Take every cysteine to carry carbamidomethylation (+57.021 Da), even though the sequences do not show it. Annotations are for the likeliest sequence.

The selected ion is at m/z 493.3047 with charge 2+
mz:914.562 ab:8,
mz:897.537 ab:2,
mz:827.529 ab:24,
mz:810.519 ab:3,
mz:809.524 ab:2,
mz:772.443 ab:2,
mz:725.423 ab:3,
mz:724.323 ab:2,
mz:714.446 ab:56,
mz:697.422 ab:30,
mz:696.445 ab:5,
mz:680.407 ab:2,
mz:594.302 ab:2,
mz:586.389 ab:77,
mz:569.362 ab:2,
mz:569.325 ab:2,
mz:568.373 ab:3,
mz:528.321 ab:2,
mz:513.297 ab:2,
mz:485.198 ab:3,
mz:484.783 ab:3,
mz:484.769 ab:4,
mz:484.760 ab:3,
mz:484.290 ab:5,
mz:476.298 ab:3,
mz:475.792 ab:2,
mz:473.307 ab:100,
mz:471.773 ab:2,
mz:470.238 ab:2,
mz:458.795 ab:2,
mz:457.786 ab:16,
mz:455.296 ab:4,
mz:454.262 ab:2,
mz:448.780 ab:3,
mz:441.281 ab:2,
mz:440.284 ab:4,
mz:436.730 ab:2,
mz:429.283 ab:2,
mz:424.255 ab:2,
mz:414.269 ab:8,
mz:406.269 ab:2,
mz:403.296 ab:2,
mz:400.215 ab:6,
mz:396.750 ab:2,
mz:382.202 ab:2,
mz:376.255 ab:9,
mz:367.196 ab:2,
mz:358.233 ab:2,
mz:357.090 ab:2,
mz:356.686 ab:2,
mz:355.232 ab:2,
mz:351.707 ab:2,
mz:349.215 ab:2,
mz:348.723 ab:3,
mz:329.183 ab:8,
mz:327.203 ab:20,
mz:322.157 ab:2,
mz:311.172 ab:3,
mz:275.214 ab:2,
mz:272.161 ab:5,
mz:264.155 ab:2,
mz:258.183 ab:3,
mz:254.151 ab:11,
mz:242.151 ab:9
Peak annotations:
376.255  y3
473.307  y4
586.389  y5
714.446  y6
827.529  y7
414.269  y7²⁺
914.562  y8
457.786  y8²⁺
272.161  b3
400.215  b4
513.297  b5
258.183  y2-NH3
455.296  y4-H2O
568.373  y5-H2O
569.362  y5-NH3
696.445  y6-H2O
697.422  y6-NH3
348.723  y6-H2O²⁺
349.215  y6-NH3²⁺
809.524  y7-H2O
897.537  y8-NH3
448.780  y8-H2O²⁺
254.151  b3-H2O
382.202  b4-H2O
311.172  int(SLQ-H2O)
327.203  int(PTK)
329.183  int(SLQ)
355.232  int(LQL)
440.284  int(LPTK)
Peptide: ASLQLPTKK (prob. 65%); or ASIQLPTKK (prob. 30%)
The sequence fits with Ile and with Leu.

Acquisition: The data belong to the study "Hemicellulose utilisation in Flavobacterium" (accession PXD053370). The sample analysed here came from Flavobacterium sp. F52. Peptides were generated by digestion with trypsin. Mass spectrometer: Orbitrap Fusion.